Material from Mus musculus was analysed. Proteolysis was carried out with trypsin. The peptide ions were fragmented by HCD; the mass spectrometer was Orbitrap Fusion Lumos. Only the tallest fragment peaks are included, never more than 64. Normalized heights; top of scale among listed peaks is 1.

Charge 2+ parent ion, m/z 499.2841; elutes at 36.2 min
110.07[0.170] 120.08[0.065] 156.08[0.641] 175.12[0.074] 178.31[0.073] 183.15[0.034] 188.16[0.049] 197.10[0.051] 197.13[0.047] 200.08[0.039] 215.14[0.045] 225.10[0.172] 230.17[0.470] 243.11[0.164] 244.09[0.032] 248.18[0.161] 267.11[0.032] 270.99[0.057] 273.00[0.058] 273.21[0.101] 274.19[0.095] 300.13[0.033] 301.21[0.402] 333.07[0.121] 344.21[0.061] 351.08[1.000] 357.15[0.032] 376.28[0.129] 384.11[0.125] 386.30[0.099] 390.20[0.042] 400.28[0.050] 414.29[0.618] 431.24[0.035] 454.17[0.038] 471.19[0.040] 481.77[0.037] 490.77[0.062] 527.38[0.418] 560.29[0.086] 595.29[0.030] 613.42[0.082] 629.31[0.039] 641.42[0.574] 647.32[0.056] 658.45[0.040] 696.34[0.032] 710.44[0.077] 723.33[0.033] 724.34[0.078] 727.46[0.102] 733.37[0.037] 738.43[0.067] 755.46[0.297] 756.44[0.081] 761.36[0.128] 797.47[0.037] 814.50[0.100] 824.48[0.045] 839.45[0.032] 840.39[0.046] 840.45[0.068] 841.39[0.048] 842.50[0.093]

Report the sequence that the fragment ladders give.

The precursor appears at m/z 499.2841 with charge 2+; its neutral mass is 996.554 Da.

y series, reading in from the C-terminus, initial value water plus a proton (19.018):
y1 156.08: +137.06 = H
y2 243.11: +87.03 = S
y3 357.15: +114.04 = N
y4 471.19: +114.04 = N
From the final y ion to the full peptide (MH+): 526.37 = a gap, not read here

Reading the b ions from the N-terminus, with a proton (1.007) as the start:
b1 301.21: +300.20 = A with the terminal +229.16
b2 414.29: +113.08 = L/I
b3 527.38: +113.09 = L/I
b4 641.42: +114.04 = N
b5 755.46: +114.04 = N
b6 842.50: +87.04 = S
Interval from the last b ion to the full peptide (MH+ less H2O): 137.05 = H

So the match is (tmt)-ALLNNSH, and its mass works out to 996.556 Da. These steps cannot tell L from I.

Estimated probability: 99%
Identified fragments: imm H = 110.07, y1+ = 156.08, y2-H2O+ = 225.10, whole tag = 230.17, y2+ = 243.11, a1+ = 273.21, b1+ = 301.21, y3+ = 357.15, a2+ = 386.30, b2+ = 414.29, y4-NH3+ = 454.17, y4+ = 471.19, precursor-NH3++ = 490.77, b3+ = 527.38, a4+ = 613.42, b4+ = 641.42, a5+ = 727.46, b5-NH3+ = 738.43, b5+ = 755.46, a6+ = 814.50, b6-H2O+ = 824.48, b6+ = 842.50